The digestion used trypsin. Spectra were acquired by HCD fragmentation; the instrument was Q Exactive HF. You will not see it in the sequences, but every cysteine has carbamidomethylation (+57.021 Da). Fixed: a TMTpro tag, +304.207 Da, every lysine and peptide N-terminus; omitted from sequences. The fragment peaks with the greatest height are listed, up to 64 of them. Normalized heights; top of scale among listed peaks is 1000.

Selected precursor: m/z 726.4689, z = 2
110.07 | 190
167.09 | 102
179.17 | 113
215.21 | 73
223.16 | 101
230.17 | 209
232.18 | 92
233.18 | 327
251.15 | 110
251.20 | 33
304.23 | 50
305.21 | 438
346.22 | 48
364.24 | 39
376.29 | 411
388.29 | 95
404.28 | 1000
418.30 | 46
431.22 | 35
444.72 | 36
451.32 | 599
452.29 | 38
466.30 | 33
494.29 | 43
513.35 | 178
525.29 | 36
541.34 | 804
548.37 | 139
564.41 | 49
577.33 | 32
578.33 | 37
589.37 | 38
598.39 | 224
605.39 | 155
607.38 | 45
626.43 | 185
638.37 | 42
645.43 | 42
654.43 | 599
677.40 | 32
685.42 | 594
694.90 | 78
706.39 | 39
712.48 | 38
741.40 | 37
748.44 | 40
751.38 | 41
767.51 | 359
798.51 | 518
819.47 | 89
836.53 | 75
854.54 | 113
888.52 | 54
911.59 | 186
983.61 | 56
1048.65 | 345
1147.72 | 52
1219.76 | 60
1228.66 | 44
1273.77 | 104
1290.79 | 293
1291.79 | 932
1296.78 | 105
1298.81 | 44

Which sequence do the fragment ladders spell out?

Precursor at m/z 726.4689 and 2+, hence neutral mass 1450.923 Da.

y series | from C-terminus | start H2O + H+ (19.018):
y1 451.32: +432.30 = K(+304.21)
y2 598.39: +147.07 = F
y3 685.42: +87.03 = S
y4 798.51: +113.09 = L/I
y5 911.59: +113.08 = L/I
y6 1048.65: +137.06 = H
Final y -> MH+: 403.28 = V with the terminal +304.21

The b series is read from the N-terminus and starts from a proton (1.007):
b1 404.28: +403.27 = V with the terminal +304.21
b2 541.34: +137.06 = H
b3 654.43: +113.09 = L/I
b4 767.51: +113.08 = L/I
b5 854.54: +87.03 = S
Step from the final b ion to the whole peptide (MH+ - H2O): 579.38 = a gap that fits F + K(+304.21) (order open)

The matched peptide is VHIISFK, calculated mass 1450.916 Da. These steps cannot tell L from I.

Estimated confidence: secure
Assignments:
| m/z | ion |
|---|---|
| 110.07 | imm. H |
| 223.16 | internal HI-CO |
| 251.15 | internal HI |
| 305.21 | intact tag |
| 364.24 | internal HII |
| 376.29 | a1 |
| 404.28 | b1 |
| 451.32 | y1 |
| 513.35 | a2 |
| 541.34 | b2 |
| 598.39 | y2 |
| 626.43 | a3 |
| 654.43 | b3 |
| 685.42 | y3 |
| 767.51 | b4 |
| 798.51 | y4 |
| 836.53 | b5-H2O |
| 854.54 | b5 |
| 911.59 | y5 |
| 983.61 | b6-H2O |
| 1048.65 | y6 |